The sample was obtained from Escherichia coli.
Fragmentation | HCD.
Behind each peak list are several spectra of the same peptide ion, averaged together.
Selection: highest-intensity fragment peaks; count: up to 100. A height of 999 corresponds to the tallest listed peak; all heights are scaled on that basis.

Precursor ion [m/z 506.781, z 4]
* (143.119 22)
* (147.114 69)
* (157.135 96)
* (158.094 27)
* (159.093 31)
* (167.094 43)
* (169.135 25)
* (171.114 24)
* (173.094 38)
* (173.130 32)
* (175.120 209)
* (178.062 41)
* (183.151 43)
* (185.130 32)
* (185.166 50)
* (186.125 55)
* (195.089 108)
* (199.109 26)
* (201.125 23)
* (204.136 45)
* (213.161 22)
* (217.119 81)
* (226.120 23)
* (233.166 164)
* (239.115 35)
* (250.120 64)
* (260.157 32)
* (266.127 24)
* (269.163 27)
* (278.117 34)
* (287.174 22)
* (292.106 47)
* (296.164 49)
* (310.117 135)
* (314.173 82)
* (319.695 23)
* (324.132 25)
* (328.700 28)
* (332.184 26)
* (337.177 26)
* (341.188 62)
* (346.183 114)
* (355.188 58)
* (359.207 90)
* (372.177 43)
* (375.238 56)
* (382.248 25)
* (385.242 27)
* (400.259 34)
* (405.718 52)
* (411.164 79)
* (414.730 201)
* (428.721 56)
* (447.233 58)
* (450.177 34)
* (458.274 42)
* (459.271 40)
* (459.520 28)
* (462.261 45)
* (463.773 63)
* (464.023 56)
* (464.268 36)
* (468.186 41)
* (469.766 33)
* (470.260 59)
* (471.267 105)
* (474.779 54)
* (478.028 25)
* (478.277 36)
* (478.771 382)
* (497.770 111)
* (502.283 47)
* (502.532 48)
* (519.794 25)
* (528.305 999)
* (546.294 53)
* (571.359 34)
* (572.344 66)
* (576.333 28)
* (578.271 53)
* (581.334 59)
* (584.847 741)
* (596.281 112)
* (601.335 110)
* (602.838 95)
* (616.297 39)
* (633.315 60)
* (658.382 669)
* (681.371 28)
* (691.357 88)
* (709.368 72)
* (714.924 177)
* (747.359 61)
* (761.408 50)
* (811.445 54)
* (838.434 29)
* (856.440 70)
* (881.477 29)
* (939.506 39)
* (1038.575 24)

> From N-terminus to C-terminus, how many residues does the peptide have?
The peptide is 18 residues long.

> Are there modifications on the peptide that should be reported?
None to report.

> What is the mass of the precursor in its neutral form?
2023.095 Da, from (m/z − 1.00728) × 4.

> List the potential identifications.
DGHTGKLFIVQARPETVR (prob. 0.99)

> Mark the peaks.
y1-NH3 158.094, int(GH-CO) 167.094, int(TV-CO) 173.130, y1 175.120, int(IV-CO) 185.166, int(GK) 186.125, int(GH) 195.089, int(TV) 201.125, int(IV) 213.161, int(HT) 239.115, int(TGK-H2O) 269.163, int(TGK) 287.174, b3-H2O 292.106, b3 310.117, b7-H2O(2+) 346.183, b7(2+) 355.188, y3 375.238, int(TGKL) 400.259, b4 411.164, b8(2+) 428.721, b5-H2O 450.177, y16(4+) 463.773, y16(4+) isotope 464.023, y16(4+) 2nd isotope 464.268, b5 468.186, y8-H2O(2+) 469.766, y8-NH3(2+) 470.260, y17(4+) 478.028, y17(4+) isotope 478.277, y8(2+) 478.771, prec-H2O(4+) 502.283, prec-NH3(4+) 502.532, y9-NH3(2+) 519.794, y9(2+) 528.305, y15(3+) 572.344, y10-NH3(2+) 576.333, b6-H2O 578.271, y10(2+) 584.847, b6 596.281, y5 601.335, y11(2+) 658.382, a7 681.371, b7-H2O 691.357, b7 709.368, y12(2+) 714.924, y7-NH3 811.445, b8-H2O 838.434, b8 856.440, y8-NH3 939.506, y9-NH3 1038.575